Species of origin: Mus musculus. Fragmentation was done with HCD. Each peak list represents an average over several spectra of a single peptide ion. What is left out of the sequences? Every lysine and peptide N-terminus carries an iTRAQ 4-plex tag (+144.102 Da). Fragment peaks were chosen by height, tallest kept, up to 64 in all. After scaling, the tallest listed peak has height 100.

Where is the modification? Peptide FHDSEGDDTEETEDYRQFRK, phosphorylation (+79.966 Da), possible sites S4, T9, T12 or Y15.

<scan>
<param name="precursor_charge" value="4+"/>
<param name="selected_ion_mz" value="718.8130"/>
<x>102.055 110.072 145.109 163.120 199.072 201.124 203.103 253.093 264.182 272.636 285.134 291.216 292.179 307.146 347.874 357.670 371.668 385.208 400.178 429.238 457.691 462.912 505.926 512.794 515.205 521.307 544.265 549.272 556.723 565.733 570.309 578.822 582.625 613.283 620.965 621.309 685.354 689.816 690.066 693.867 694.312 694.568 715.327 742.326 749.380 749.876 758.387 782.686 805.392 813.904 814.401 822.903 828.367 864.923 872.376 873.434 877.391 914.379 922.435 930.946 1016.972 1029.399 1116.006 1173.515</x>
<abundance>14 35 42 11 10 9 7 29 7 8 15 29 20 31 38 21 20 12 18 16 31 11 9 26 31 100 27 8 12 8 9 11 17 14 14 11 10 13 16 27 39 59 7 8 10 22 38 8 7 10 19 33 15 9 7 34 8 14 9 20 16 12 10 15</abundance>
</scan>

The location is S4: FHDS[Phospho]EGDDTEETEDYRQFRK. A modification at S4 accounts for y12 3+ at 582.625, y12 2+ at 873.434 and y13 2+ at 930.946, whereas one at T9 does not. The ions y10 2+ at 758.387, y11 2+ at 822.903 and y12 2+ at 873.434 fit S4 and not T12. When tested against y6 3+ at 347.874, y6 2+ at 521.307 and y10 2+ at 758.387, the placement at S4 holds and the placement at Y15 does not.

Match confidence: 99%
Fragment annotation: 291.216 y1, 521.307 y6 2+, 347.874 y6 3+, 578.822 y7 2+, 693.867 y9 2+, 462.912 y9 3+, 758.387 y10 2+, 505.926 y10 3+, 822.903 y11 2+, 873.434 y12 2+, 582.625 y12 3+, 930.946 y13 2+, 620.965 y13 3+, 1016.972 y15 2+, 292.179 b1, 429.238 b2, 544.265 b3, 272.636 b3 2+, 512.794 y6-NH3 2+, 570.309 y7-NH3 2+, 685.354 y9-NH3 2+, 749.380 y10-H2O 2+, 749.876 y10-NH3 2+, 813.904 y11-H2O 2+, 814.401 y11-NH3 2+, 864.923 y12-NH3 2+, 922.435 y13-NH3 2+, 1116.006 y17-H3PO4 2+, 1173.515 y18-H3PO4 2+, 613.283 b4-H3PO4, 307.146 b4-H3PO4 2+, 742.326 b5-H3PO4, 371.668 b5-H3PO4 2+, 400.178 b6-H3PO4 2+, 914.379 b7-H3PO4, 457.691 b7-H3PO4 2+, 1029.399 b8-H3PO4, 515.205 b8-H3PO4 2+, 565.733 b9-H3PO4 2+, 264.182 a1, 253.093 int. HD, 102.055 E immonium, 110.072 H immonium, 145.109 whole tag, 621.309 y13 3+ iso1